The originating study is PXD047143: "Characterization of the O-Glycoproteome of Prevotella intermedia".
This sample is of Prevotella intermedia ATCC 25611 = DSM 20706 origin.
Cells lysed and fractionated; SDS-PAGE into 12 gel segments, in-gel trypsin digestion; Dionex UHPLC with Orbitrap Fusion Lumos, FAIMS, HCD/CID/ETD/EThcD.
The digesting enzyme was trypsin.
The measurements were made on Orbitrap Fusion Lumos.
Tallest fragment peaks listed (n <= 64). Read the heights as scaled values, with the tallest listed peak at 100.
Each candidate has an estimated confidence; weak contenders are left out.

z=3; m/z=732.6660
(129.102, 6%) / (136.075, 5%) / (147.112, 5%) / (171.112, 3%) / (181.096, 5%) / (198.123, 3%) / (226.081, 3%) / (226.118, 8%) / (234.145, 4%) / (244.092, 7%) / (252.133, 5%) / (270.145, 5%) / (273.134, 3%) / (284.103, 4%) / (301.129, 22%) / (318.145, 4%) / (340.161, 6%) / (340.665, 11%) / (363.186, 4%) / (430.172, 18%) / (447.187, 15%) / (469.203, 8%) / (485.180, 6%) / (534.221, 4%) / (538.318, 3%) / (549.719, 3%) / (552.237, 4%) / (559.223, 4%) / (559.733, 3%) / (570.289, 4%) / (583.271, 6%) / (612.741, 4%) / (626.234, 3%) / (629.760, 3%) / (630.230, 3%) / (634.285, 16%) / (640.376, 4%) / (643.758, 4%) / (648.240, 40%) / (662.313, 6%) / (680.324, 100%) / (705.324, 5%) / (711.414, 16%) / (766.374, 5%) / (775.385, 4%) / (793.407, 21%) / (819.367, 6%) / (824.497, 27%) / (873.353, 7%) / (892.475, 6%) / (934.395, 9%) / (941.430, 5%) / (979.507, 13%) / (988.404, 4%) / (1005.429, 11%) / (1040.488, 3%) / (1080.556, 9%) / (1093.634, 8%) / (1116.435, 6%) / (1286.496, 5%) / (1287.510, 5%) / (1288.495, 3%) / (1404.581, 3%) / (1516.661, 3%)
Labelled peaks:
129.102 y1-H2O
136.075 immonium Y
147.112 y1
198.123 int(PQ-CO)
226.081 int(NE-H2O)
226.118 int(PQ)
234.145 y2
244.092 int(NE)
273.134 a2
301.129 b2
318.145 int(PGY)
340.161 int(PQN)
340.665 y6++
363.186 y3
430.172 b3
447.187 int(PGYE)
469.203 int(PQNE)
485.180 int(HEW(+31.99))
534.221 int(PGYES)
549.719 b8-H2O++
583.271 y5
630.230 b4-H2O
643.758 b10-H2O++
648.240 b4
680.324 y6
793.407 y7
873.353 b6
892.475 y8
979.507 y9
1080.556 y10
1116.435 b8
1286.496 b10-H2O
1287.510 b10-H2O isotope
1516.661 b12
Rank 1: YHEW(+31.99)PQNETSVIPGYESK
Estimated confidence: 90%
Alternatives: none close
Molecular formula: C98H138N24O34; Calculated mass: 2194.9807 Da; Cleavages seen: 13 of 17; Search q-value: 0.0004; Measured neutral mass: 2194.976 Da